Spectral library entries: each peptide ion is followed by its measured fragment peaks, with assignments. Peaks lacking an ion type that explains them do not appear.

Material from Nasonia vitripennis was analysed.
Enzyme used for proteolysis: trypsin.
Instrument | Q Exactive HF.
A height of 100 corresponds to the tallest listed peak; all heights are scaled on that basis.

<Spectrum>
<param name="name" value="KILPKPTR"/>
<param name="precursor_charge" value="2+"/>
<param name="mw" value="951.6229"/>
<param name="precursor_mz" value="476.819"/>
<peak_list>
  <pt mz="70.066" intensity="3" ion="imm(P)"/>
  <pt mz="74.061" intensity="7" ion="imm(T)"/>
  <pt mz="84.081" intensity="67" ion="imm(K-17)"/>
  <pt mz="86.097" intensity="38" ion="imm(L/I)"/>
  <pt mz="101.108" intensity="15" ion="a1"/>
  <pt mz="175.119" intensity="8" ion="y1"/>
  <pt mz="214.190" intensity="2" ion="a2"/>
  <pt mz="224.175" intensity="3" ion="b2-18"/>
  <pt mz="225.161" intensity="7" ion="b2-17"/>
  <pt mz="242.186" intensity="6" ion="b2"/>
  <pt mz="299.688" intensity="9" ion="y5^2"/>
  <pt mz="327.275" intensity="9" ion="a3"/>
  <pt mz="337.260" intensity="9" ion="b3-18"/>
  <pt mz="338.244" intensity="3" ion="b3-17"/>
  <pt mz="355.270" intensity="18" ion="b3"/>
  <pt mz="356.229" intensity="21" ion="y6^2"/>
  <pt mz="373.219" intensity="8" ion="y3"/>
  <pt mz="412.772" intensity="7" ion="y7^2"/>
  <pt mz="468.307" intensity="3" ion="p-17^2"/>
  <pt mz="501.313" intensity="3" ion="y4"/>
  <pt mz="598.367" intensity="100" ion="y5"/>
  <pt mz="711.451" intensity="32" ion="y6"/>
  <pt mz="824.533" intensity="8" ion="y7"/>
</peak_list>
</Spectrum>
Match confidence: 99%

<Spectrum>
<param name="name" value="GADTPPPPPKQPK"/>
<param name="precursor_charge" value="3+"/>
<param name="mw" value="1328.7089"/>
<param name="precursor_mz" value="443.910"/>
<peak_list>
  <pt mz="101.071" intensity="89" ion="a2"/>
  <pt mz="129.066" intensity="74" ion="b2"/>
  <pt mz="129.102" intensity="82" ion="y1-18"/>
  <pt mz="130.086" intensity="18" ion="y1-17"/>
  <pt mz="147.113" intensity="51" ion="y1"/>
  <pt mz="226.154" intensity="13" ion="y2-18"/>
  <pt mz="244.093" intensity="32" ion="b3"/>
  <pt mz="244.164" intensity="28" ion="y2"/>
  <pt mz="345.140" intensity="13" ion="b4"/>
  <pt mz="347.714" intensity="21" ion="y6^2"/>
  <pt mz="354.212" intensity="7" ion="y3-18"/>
  <pt mz="396.241" intensity="56" ion="y7^2"/>
  <pt mz="493.295" intensity="100" ion="y9^2"/>
  <pt mz="521.231" intensity="6" ion="b6-18"/>
  <pt mz="597.372" intensity="32" ion="y5"/>
  <pt mz="694.425" intensity="41" ion="y6"/>
  <pt mz="791.477" intensity="67" ion="y7"/>
  <pt mz="888.530" intensity="51" ion="y8"/>
</peak_list>
</Spectrum>
Match confidence: 99%